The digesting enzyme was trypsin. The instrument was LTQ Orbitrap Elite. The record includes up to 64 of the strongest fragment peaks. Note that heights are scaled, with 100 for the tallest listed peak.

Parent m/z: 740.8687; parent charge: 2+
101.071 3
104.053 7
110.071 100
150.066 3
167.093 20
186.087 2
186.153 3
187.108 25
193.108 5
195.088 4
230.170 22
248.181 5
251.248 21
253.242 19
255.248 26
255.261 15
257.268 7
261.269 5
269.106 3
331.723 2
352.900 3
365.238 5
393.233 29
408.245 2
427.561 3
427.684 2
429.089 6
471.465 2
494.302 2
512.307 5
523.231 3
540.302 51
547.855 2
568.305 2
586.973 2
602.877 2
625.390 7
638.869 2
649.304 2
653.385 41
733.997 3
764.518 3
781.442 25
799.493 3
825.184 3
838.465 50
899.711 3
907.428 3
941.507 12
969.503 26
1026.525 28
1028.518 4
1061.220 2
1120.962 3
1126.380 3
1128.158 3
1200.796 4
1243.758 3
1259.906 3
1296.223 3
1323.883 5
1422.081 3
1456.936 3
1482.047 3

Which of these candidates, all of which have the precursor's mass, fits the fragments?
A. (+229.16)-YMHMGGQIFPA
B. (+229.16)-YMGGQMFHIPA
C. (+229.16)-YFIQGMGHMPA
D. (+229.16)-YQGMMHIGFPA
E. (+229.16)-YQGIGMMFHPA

C, that is, (+229.16)-YFIQGMGHMPA. b and y ions that find a matching peak: 2 for A, 2 for B, 8 for C, 2 for D and 2 for E.

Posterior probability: 99%
Fragment annotation: 110.071 (imm(H)); 540.302 (b2); 838.465 (b5); 653.385 (b3); 393.233 (b1); 1026.525 (b7); 969.503 (b6); 781.442 (b4); 187.108 (y2); 230.170 (whole tag); 167.093 (int(GH-CO)); 941.507 (a6); 625.390 (a3); 104.053 (imm(M)); 365.238 (a1); 512.307 (a2); 195.088 (int(GH)); 269.106 (int(HM)); 101.071 (imm(Q)); 186.087 (int(QG))